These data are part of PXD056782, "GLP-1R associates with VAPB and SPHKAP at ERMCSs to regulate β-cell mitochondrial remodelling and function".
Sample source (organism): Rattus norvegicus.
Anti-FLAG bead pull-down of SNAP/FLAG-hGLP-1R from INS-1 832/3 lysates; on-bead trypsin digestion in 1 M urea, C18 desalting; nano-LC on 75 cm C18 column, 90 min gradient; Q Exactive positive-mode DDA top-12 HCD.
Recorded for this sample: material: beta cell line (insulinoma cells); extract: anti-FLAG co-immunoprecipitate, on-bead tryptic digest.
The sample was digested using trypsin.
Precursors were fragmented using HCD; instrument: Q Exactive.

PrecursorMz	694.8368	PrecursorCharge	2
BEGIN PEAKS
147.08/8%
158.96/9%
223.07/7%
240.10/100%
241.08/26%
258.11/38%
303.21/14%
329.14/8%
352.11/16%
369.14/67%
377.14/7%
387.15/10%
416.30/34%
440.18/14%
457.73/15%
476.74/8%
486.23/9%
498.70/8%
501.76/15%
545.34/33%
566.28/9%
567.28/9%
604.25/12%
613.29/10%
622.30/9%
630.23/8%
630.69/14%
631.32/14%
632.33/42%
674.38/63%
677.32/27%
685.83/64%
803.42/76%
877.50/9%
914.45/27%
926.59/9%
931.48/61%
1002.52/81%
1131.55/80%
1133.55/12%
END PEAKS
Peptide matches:
1. EQEAQEEELRK	secure, 99%
Elemental formula: C56H93N17O24
Calculated mass: 1387.6579 Da
Error: +0.8 ppm
Explained intensity: 77%
Bond coverage: 8 of 10
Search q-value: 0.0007
Measured neutral mass: 1387.659 Da
Order not shown by the fragments: E1-Q2, R10-K11
Interpreted peaks: 240.10 -> b2-H2O; 241.08 -> b2-NH3; 258.11 -> b2; 303.21 -> y2; 329.14 -> internal QEA; 369.14 -> b3-H2O; 387.15 -> b3; 416.30 -> y3; 440.18 -> b4-H2O; 457.73 -> y7-NH3++; 501.76 -> y8++; 545.34 -> y4; 566.28 -> y9++; 674.38 -> y5; 685.83 -> prec-H2O++; 803.42 -> y6; 914.45 -> y7-NH3; 931.48 -> y7; 1002.52 -> y8; 1131.55 -> y9